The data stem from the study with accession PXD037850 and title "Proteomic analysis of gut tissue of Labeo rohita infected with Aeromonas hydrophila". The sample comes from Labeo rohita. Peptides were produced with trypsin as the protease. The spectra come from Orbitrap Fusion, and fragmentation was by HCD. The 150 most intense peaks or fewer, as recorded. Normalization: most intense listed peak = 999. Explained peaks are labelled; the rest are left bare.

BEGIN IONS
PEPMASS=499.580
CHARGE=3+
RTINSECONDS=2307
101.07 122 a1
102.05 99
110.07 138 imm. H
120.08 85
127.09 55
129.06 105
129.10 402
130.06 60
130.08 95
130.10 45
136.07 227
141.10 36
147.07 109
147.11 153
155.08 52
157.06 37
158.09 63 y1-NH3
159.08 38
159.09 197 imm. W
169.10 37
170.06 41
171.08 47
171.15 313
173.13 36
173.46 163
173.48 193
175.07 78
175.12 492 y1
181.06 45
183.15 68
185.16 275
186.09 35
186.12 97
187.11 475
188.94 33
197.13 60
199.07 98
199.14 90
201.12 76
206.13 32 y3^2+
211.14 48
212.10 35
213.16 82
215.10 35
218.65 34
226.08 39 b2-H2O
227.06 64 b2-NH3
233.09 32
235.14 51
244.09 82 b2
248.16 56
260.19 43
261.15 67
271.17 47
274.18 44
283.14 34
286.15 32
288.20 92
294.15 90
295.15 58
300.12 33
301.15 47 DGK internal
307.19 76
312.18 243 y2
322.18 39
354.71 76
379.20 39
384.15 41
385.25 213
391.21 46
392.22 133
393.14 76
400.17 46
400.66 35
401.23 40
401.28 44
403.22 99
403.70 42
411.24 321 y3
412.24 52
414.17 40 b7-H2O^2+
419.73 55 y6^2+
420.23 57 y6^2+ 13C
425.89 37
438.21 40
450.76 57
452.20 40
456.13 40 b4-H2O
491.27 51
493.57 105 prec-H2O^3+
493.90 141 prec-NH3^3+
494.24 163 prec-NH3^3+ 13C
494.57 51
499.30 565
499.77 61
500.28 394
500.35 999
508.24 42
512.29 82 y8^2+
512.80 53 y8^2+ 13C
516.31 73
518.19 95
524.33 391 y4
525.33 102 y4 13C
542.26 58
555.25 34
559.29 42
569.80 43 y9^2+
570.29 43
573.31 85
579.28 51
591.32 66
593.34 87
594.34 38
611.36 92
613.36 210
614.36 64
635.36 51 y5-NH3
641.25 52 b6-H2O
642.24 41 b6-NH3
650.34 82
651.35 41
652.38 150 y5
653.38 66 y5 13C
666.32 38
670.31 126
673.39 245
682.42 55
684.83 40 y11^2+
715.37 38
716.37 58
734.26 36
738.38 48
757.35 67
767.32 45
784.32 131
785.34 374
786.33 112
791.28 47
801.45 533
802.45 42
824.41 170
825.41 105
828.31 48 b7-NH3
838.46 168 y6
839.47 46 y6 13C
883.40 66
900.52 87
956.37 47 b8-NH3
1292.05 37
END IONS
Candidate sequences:
#1 QDDDGKWQLVHR (confident, 99%)
Modifications: none
Theoretical neutral mass: 1495.7168 Da
Intensity explained: 24%
From protein: Copine-1 (H4Q32_023384, A0ABQ8MAD7)
Protein's organism: Labeo rohita
Order not fixed by the main ion series: G5-K6
Another precursor seems to contribute: VVQSNAILR (2+, m/z 500.30): b2 199.14, y2 288.20, y3 401.28, y6 673.39, y7 801.45, y8 900.52